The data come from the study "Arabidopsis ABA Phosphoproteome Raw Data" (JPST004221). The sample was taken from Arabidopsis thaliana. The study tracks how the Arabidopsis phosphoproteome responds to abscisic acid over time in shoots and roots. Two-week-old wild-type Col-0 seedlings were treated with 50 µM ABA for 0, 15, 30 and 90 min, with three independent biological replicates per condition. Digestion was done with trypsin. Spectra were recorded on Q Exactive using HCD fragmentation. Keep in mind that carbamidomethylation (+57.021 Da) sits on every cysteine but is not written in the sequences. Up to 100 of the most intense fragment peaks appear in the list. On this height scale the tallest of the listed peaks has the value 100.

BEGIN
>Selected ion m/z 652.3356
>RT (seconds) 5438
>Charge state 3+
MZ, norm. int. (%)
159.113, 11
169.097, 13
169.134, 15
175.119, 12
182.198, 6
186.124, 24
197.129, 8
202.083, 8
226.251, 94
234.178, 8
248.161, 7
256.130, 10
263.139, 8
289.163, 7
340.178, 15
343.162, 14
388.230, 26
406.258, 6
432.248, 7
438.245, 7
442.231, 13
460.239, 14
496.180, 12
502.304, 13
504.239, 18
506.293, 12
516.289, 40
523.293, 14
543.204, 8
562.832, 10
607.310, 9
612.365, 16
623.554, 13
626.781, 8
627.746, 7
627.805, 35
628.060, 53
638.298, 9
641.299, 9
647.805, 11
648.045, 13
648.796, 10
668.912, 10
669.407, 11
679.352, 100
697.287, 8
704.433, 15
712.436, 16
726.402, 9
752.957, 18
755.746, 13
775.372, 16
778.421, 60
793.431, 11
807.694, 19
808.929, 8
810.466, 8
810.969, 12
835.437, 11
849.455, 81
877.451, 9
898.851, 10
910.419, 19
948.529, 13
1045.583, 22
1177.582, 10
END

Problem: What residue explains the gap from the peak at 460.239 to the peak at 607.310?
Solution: Gap of 147.071 observed, consistent with residue mass 147.068 for phenylalanine (F).

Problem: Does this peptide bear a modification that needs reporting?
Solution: Negative.

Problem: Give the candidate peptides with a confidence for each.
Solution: VSSSVFSTDPVAVYQVNR, probability 99%

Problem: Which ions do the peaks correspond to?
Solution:
ion	m/z
y1	175.119
y2	289.163
y3	388.230
y4	516.289
y5	679.352
y5++	340.178
y6	778.421
y7	849.455
y8	948.529
y9	1045.583
y9++	523.293
b5	460.239
b6	607.310
b9	910.419
b12	1177.582
b2-H2O	169.097
b3-H2O	256.130
b4-H2O	343.162
b5-H2O	442.231
a2	159.113
a5	432.248
int(PV-CO)	169.134
int(PV)	197.129
int(VY)	263.139

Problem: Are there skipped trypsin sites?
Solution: None were missed.

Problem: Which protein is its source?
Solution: Fasciclin-like arabinogalactan protein 7 (FLA7, Q9SJ81), residues 167 to 184; number of other genes with the same peptide: 1.

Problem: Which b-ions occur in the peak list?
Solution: b5, b6, b9 and b12.